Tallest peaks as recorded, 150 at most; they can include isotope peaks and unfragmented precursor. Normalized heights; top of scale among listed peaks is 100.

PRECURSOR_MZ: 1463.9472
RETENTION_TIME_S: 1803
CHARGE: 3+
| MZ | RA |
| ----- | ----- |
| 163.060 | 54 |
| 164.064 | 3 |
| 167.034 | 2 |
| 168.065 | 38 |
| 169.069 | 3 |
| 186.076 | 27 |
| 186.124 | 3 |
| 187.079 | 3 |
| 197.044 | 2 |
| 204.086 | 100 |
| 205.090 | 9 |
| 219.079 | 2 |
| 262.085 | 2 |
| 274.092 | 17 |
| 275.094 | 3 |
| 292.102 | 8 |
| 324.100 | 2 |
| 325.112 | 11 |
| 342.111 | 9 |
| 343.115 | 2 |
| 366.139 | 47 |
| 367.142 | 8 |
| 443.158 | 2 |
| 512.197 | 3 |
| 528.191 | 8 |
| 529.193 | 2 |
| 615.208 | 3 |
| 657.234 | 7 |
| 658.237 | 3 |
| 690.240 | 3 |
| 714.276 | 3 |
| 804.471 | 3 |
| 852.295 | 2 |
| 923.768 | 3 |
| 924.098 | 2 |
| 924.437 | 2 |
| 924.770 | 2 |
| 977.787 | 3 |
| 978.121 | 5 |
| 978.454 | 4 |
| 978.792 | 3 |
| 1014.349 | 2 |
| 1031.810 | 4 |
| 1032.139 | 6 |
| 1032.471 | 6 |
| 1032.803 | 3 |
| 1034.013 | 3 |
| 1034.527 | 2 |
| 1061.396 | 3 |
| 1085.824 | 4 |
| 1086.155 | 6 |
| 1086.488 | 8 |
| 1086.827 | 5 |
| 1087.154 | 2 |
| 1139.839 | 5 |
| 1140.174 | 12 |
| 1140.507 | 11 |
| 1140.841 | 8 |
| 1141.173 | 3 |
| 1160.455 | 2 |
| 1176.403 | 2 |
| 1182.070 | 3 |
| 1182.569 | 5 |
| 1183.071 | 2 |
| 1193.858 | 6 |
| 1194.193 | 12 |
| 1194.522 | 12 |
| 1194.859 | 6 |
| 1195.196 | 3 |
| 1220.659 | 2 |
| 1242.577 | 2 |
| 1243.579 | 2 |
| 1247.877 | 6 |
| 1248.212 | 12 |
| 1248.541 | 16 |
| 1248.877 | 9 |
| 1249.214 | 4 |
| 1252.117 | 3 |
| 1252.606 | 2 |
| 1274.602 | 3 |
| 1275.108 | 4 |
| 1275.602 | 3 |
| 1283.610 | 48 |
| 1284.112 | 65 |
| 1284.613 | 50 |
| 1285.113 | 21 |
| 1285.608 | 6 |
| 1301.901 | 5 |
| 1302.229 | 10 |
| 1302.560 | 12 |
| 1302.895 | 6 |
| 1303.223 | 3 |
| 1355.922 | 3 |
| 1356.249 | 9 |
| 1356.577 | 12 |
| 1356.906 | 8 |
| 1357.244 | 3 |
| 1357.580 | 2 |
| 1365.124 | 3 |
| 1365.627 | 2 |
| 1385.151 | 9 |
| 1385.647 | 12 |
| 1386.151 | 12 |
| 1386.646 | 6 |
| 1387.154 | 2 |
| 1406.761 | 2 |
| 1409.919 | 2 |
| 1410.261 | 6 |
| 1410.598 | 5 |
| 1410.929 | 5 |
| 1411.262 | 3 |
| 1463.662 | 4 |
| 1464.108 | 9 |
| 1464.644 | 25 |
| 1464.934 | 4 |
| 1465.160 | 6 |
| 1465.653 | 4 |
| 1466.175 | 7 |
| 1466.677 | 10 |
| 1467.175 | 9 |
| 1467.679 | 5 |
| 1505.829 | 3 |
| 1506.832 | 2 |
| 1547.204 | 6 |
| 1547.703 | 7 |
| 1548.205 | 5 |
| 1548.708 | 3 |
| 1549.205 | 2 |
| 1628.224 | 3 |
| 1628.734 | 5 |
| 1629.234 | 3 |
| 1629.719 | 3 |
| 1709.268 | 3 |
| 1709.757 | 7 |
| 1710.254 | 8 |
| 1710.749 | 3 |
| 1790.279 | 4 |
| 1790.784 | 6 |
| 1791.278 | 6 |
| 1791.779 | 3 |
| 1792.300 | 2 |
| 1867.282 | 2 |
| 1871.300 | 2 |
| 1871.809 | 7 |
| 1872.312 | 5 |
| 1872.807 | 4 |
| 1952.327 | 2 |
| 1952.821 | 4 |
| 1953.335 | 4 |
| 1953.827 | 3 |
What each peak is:
342.111 → y(2)
443.158 → y(3)
615.208 → y(5)
714.276 → y(6)
1061.396 → y(9)
1160.455 → y(10)
804.471 → b(8)
324.100 → y(2)-H2O
168.065 → oxonium HexNAc-2H2O
186.076 → oxonium HexNAc-H2O
204.086 → oxonium HexNAc
366.139 → oxonium HexHexNAc
528.191 → oxonium Hex2HexNAc
923.768 → Y2³⁺
977.787 → Y3³⁺
1031.810 → Y4³⁺
1085.824 → Y5³⁺
1182.070 → Y0²⁺
1283.610 → Y1²⁺
1385.151 → Y2²⁺
1466.175 → Y3²⁺
1547.204 → Y4²⁺
1628.224 → Y5²⁺
186.124 → int. GK
219.079 → int. M[Oxidation]A
262.085 → int. TC[Carbamidomethyl]
169.069 → oxonium HexNAc-2H2O+i
187.079 → oxonium HexNAc-H2O+i
205.090 → oxonium HexNAc+i
343.115 → y(2)+i
367.142 → oxonium HexHexNAc+i
529.193 → oxonium Hex2HexNAc+i
924.098 → Y2³⁺+i
924.437 → Y2³⁺+2i
924.770 → Y2³⁺+3i
978.121 → Y3³⁺+i
978.454 → Y3³⁺+2i
978.792 → Y3³⁺+3i
1032.139 → Y4³⁺+i
1032.471 → Y4³⁺+2i
1032.803 → Y4³⁺+3i
1086.155 → Y5³⁺+i
1086.488 → Y5³⁺+2i
1086.827 → Y5³⁺+3i
1182.569 → Y0²⁺+i
1183.071 → Y0²⁺+2i
1284.112 → Y1²⁺+i
1284.613 → Y1²⁺+2i
1285.113 → Y1²⁺+3i
1385.647 → Y2²⁺+i
1386.151 → Y2²⁺+2i
1386.646 → Y2²⁺+3i
1466.677 → Y3²⁺+i
1467.175 → Y3²⁺+2i
1467.679 → Y3²⁺+3i
1547.703 → Y4²⁺+i
1548.205 → Y4²⁺+2i
1548.708 → Y4²⁺+3i
1628.734 → Y5²⁺+i
1629.234 → Y5²⁺+2i
Rank 1: LAGKPTHVNVSVVM[Oxidation]AEVDGTC[Carbamidomethyl]Y with an N-glycan of about 2027 Da, composition not settled
Assignment confidence: probable
Observed mass: 4388.820 Da

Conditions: Proteins were subjected to digestion with trypsin. Ions fragmented via HCD.